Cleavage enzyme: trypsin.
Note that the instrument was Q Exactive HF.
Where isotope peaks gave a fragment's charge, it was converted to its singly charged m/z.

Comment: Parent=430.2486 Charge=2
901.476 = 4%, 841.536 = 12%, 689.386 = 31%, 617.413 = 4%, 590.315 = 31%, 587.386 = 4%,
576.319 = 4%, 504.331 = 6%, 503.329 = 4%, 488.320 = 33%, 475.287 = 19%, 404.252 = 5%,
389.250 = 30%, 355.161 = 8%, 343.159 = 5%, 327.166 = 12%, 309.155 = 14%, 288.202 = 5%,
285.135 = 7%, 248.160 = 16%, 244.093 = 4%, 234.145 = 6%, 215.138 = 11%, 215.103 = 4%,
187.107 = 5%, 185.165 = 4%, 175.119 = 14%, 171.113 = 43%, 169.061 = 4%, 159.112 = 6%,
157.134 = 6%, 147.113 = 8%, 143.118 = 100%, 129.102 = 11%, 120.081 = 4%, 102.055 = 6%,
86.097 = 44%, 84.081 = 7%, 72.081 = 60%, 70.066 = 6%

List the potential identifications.
GLVDAGVTK
ID confidence: 0.99
Next best: none close

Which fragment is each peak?
a2+: 143.118
imm V: 72.081
imm L/I: 86.097
b2+: 171.113
y6+: 590.315
y7+: 689.386
y5+: 475.287
y2+: 248.160
y1-H2O+: 129.102
y1+: 147.113
imm K-NH3: 84.081
internal VD-CO: 187.107
y4+: 404.252
internal VDAG: 343.159
internal VD: 215.103
internal DAG: 244.093